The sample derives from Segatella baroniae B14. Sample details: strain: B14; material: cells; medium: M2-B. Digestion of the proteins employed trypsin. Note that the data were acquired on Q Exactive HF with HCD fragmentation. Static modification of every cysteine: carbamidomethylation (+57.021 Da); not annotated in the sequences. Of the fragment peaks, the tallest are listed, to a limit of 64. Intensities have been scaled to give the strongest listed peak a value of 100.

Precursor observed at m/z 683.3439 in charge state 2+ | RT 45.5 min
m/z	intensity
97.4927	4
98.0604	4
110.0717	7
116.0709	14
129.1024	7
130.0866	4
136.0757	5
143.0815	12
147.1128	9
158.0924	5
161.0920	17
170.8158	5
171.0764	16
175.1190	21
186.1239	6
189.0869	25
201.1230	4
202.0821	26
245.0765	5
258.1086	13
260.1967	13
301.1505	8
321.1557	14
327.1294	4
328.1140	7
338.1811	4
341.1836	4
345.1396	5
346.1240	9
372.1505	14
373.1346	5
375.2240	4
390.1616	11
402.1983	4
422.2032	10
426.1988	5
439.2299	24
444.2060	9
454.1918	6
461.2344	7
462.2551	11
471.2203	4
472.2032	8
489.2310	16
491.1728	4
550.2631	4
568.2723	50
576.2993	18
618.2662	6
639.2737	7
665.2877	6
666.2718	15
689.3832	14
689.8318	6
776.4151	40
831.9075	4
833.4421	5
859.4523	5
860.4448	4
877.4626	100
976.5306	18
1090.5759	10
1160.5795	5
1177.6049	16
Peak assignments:
- y1 +K, 147.1128
- y2 +L, 260.1967
- y3 +D, 375.2240
- y4 +S, 462.2551
- y5 +N, 576.2993
- y6 +L, 689.3832
- y7 +S, 776.4151
- y8 +T, 877.4626
- y9 +V, 976.5306
- y10 +N, 1090.5759
- y11 +S, 1177.6049
- b2 +ST, 189.0869
- b4 +SN, 390.1616
- b5 +V, 489.2310
- y1-H2O, 129.1024
- y1-NH3, 130.0866
- y8-H2O, 859.4523
- y11-NH3, 1160.5795
- b2-H2O, 171.0764
- b3-H2O, 258.1086
- b4-H2O, 372.1505
- b4-NH3, 373.1346
- b5-H2O, 471.2203
- b5-NH3, 472.2032
- a2, 161.0920
- a5, 461.2344
- int. VT, 201.1230
- int. SN, 202.0821
- int. SNV, 301.1505
- int. TSNV, 402.1983
Best hit: STSNVTSLNSDLK
Est. probability: 99%
Other candidates: -
Mods: none | Chemical formula: C55H96N16O24 | Error: -3.7 ppm | Organism: Segatella baroniae | Residues the ladder does not order: S1-T2